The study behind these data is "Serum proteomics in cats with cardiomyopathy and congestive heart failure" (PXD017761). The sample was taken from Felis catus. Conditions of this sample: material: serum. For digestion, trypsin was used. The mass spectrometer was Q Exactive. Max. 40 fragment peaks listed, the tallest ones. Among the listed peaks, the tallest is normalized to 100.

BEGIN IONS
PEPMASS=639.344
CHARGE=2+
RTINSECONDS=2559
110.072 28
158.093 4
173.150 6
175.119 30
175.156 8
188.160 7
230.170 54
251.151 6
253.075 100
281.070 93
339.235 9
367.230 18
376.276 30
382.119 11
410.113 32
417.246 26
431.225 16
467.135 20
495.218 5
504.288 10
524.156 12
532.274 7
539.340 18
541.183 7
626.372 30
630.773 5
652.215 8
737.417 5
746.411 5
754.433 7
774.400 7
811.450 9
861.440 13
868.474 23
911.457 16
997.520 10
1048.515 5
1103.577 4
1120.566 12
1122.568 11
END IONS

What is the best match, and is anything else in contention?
{"[TMT6plex]-HHLEDLER": "99%"}

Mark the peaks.
230.170: intact tag, 175.119: y1, 110.072: Imm-H, 417.246: y3, 367.230: b1, 431.225: b5(2+), 911.457: y7, 861.440: b5, 504.288: b2, 339.235: a1, 532.274: y4, 774.400: y6, 495.218: int. HLED, 746.411: b4, 1103.577: b7, 158.093: y1-NH3

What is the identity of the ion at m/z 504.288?
m/z 504.288 corresponds to b2, i.e. the first 2 residues (HH), charge 1+.

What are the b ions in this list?
b1, b2, b4, b5 and b7.

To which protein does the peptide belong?
Serpin domain-containing protein (SERPING1, A0ABI7Y7Z6), residues 377 to 384.

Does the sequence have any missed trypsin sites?
None present.